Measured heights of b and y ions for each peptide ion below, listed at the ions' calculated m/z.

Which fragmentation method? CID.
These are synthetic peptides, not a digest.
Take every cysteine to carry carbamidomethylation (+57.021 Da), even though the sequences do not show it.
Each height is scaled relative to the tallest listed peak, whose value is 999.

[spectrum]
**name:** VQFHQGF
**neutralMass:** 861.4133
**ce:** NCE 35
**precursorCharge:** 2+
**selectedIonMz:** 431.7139
166.09,470 y1;223.11,200 y2;228.13,310 b2;244.62,30 y4^2;318.15,310 y5^2;320.66,30 b5^2;349.17,180 b6^2;351.17,200 y3;375.20,190 b3;382.18,100 y6^2;
488.23,260 y4;512.26,100 b4;635.29,999 y5;640.32,40 b5;697.34,120 b6;763.35,50 y6

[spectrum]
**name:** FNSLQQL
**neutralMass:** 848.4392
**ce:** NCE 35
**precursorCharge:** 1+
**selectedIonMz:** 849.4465
260.16,30 y2;262.12,50 b2;349.15,40 b3;388.22,200 y3;462.23,90 b4;501.30,120 y4;588.34,250 y5;590.29,659 b5;702.38,40 y6;718.35,999 b6

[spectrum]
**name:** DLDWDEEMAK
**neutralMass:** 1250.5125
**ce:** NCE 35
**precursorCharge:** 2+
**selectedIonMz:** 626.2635
218.15,30 y2;229.12,170 b2;344.15,200 b3;349.19,60 y3;454.69,20 y7^2;478.23,80 y4;512.21,150 y8^2;530.22,170 b4;568.75,50 y9^2;607.28,130 y5;
645.25,50 b5;722.30,509 y6;774.29,40 b6;903.34,50 b7;908.38,529 y7;1023.41,999 y8;1034.38,80 b8;1105.41,160 b9

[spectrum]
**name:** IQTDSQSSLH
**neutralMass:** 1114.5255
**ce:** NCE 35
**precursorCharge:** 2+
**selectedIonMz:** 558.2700
242.15,310 b2;269.16,20 y2;343.20,70 b3;356.19,30 y3;443.22,70 y4;458.22,40 b4;501.73,100 y9^2;545.26,30 b5;571.28,20 y5;658.32,80 y6;
673.32,20 b6;773.34,130 y7;874.39,999 y8;960.46,20 b9;1002.45,10 y9

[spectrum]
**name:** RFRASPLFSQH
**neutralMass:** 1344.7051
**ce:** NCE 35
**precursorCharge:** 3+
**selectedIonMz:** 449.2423
156.08,242 y1;230.64,20 b3^2;309.68,40 b5^2;364.69,20 y6^2;371.17,30 y3;414.75,50 b7^2;443.72,212 y8^2;488.28,111 b8^2;518.24,61 y4;531.80,212 b9^2;
595.31,10 y10^2;595.83,999 b10^2;728.37,20 y6